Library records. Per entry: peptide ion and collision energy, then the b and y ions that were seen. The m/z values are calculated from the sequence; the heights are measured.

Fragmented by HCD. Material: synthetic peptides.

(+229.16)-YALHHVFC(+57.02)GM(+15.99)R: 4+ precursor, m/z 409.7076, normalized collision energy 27
175.1190/6 [y1] 190.0916/1 [y3++] 270.1069/4 [y4++] 284.4957/2 [b5+++] 322.1544/4 [y2] 343.6411/2 [y5++] 357.7104/4 [b4++] 366.5413/2 [b7+++]
379.1758/29 [y3] 393.2336/7 [b1] 426.2399/100 [b5++] 461.7047/3 [y7++] 464.2707/16 [b2] 475.7741/62 [b6++] 530.2342/5 [y8++] 539.2065/19 [y4]
549.3083/16 [b7++] 577.3547/6 [b3] 686.2749/2 [y5] 714.4136/23 [b4]

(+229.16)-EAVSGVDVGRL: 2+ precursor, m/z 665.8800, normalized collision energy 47
132.1019/4 [y1] 288.2030/5 [y2] 345.2245/11 [y3] 359.2128/100 [b1] 430.2499/92 [b2] 444.2929/97 [y4] 529.3184/42 [b3] 559.3198/4 [y5]
600.3327/2 [b10++] 616.3503/24 [b4] 673.3718/47 [b5] 715.4097/3 [y7] 772.4402/8 [b6] 802.4418/5 [y8] 887.4672/38 [b7] 901.5101/2 [y9]
972.5472/6 [y10] 986.5356/1 [b8] 1043.5570/4 [b9]

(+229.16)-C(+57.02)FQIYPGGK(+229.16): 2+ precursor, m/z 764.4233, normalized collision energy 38
294.1894/1 [y4++] 376.2757/15 [y1] 390.2009/32 [b1] 433.2972/6 [y2] 490.3187/9 [y3] 537.2693/18 [b2] 587.3714/100 [y4] 665.3278/60 [b3]
778.4119/39 [b4] 863.5188/7 [y6] 941.4752/24 [b5] 991.5774/4 [y7] 1138.6458/4 [y8]

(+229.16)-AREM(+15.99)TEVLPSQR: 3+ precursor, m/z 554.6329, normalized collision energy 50
175.1190/100 [y1] 229.1579/44 [b2++] 244.1348/9 [y4++] 293.6791/10 [b3++] 301.2073/32 [b1] 303.1775/14 [y2] 350.2110/1 [y6++] 367.1968/2 [b4++]
390.2096/23 [y3] 414.7323/5 [y7++] 417.7207/1 [b5++] 457.3084/5 [b2] 482.2420/18 [b6++] 487.2623/83 [y4] 531.7762/4 [b7++] 586.3510/5 [b3]
588.3182/2 [b8++] 600.3464/22 [y5] 699.4148/18 [y6] 828.4574/31 [y7] 929.5051/9 [y8] 963.4767/4 [b6] 1062.5452/1 [b7]

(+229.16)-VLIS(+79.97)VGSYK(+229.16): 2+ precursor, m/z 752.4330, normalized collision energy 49
329.2386/100 [b1] 376.2757/39 [y1] 442.3227/49 [b2] 539.3391/12 [y2] 555.4067/10 [b3] 626.3711/6 [y3] 683.3926/11 [y4] 782.4610/3 [y5]

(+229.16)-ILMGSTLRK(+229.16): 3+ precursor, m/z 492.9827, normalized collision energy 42
323.2341/6 [y3++] 343.2543/63 [b1] 373.7579/6 [y4++] 376.2757/100 [y1] 445.7847/6 [y6++] 456.3383/80 [b2] 511.3049/17 [y7++] 551.3362/9 [b8++]
567.8469/40 [y8++] 587.3788/31 [b3] 644.4003/37 [b4] 731.4323/23 [b5] 832.4800/14 [b6] 890.5621/11 [y6] 945.5640/6 [b7] 1021.6025/9 [y7]
1134.6866/11 [y8]

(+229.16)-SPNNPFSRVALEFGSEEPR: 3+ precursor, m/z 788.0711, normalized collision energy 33
272.1717/100 [y2] 317.2022/25 [b1] 565.3012/12 [b8++] 642.3409/12 [b4] 771.4173/12 [b12++] 981.4996/12 [b16++] 1023.5056/25 [y18++] 1046.0209/50 [b17++]

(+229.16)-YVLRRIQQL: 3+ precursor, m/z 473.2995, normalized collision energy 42
132.1019/30 [y1] 260.1605/4 [y2] 381.2472/19 [b4++] 393.2336/100 [b1] 407.2563/4 [y6++] 459.2978/15 [b5++] 463.7983/4 [y7++] 492.3019/75 [b2]
501.3031/3 [y4] 513.3326/4 [y8++] 515.8398/52 [b6++] 579.8691/36 [b7++] 605.3860/21 [b3] 657.4042/5 [y5] 761.4871/7 [b4]